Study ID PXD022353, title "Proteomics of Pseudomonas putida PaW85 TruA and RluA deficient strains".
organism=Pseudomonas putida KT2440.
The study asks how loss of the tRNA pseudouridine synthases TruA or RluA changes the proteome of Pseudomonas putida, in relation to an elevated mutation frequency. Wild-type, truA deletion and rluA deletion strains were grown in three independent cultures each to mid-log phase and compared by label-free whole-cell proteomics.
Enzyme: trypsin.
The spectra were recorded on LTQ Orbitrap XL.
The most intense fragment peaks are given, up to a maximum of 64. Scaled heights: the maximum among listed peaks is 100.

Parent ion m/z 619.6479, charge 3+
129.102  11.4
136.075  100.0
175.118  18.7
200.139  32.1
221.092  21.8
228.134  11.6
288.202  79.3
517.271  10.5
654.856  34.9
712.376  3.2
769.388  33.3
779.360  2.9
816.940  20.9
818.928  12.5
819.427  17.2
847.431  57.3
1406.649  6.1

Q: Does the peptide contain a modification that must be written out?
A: No.

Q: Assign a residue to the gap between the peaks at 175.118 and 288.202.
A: The interval measures 113.084 and matches leucine or isoleucine (L/I), residue mass 113.084.

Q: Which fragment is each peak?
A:
* 175.12 = y1+ +R
* 288.20 = y2+ +L
* 517.27 = y4+ +ND
* 779.36 = y6+ +FD
* 654.86 = y10++
* 712.38 = y11++ +D
* 769.39 = y12++ +N
* 818.93 = y13++ +V
* 847.43 = y14++ +G
* 221.09 = b2+ +YG
* 136.08 = Y immonium
* 819.43 = y13++ M+1

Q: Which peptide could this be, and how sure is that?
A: YGVNDLRLFFDNDLR
Certainty: 99%

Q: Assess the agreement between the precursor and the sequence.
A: Calculation gives m/z 619.6478, hence an error of +0.1 ppm.

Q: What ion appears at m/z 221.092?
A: m/z 221.092 is labelled b2+, which refers to the first 2 residues (YG), charge 1+.

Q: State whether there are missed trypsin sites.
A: The count is 1, after R7.